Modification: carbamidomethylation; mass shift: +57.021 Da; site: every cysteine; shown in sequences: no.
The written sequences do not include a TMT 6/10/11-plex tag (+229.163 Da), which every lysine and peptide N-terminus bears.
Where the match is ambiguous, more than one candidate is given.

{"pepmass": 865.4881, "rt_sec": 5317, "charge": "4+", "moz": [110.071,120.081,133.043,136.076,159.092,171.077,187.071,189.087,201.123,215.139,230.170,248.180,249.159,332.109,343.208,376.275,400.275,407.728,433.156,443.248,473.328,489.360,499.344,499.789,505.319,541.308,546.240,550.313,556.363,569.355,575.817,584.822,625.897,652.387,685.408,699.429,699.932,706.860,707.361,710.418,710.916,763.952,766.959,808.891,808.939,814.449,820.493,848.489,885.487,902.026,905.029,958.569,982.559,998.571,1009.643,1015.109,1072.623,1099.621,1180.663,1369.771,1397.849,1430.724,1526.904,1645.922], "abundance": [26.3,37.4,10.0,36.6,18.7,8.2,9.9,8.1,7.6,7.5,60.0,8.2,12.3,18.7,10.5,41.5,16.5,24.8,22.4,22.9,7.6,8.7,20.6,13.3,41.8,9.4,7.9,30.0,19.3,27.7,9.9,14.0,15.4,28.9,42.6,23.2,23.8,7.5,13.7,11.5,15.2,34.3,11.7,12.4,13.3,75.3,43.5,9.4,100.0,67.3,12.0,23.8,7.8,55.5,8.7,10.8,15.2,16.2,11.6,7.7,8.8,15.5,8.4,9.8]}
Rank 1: AVVGEEALTSEDLLYLEFLQKFEK, 0.99
PTMs: only the fixed ones; Calculated mass: 3457.9205 Da; Error: +0.8 ppm; Protein's organism: Mus musculus
What each peak is: F immonium 120.081, Y immonium 136.076, int TS-H2O 171.077, int GE 187.071, int TS 189.087, int LT 215.139, intact tag 230.170, int SED 332.109, y1 376.275, b2 400.275, int TSED 433.156, b3 499.344, y2 505.319, b4 556.363, y5^2 569.355, y6^2 625.897, y3 652.387, b5 685.408, y7^2 699.429, y7^2 M+1 699.932, y8^2 763.952, b6 814.449, y9^2 820.493, b7 885.487, y10^2 902.026, y11^2 958.569, b8 998.571, y4 1009.643, y12^2 1015.109, y13^2 1072.623, b9 1099.621, y15^2 1180.663, y7 1397.849, b12 1430.724, y8 1526.904

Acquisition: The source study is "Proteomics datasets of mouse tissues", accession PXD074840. Source species: Mus musculus. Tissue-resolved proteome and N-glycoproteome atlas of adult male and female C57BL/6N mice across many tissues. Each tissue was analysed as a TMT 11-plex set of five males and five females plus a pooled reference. Sample conditions: strain: C57BL/6N; sex: male and female mixed in TMT set. Digestion protease: trypsin. Fragmentation was carried out by HCD, with Orbitrap Exploris 240 as the instrument.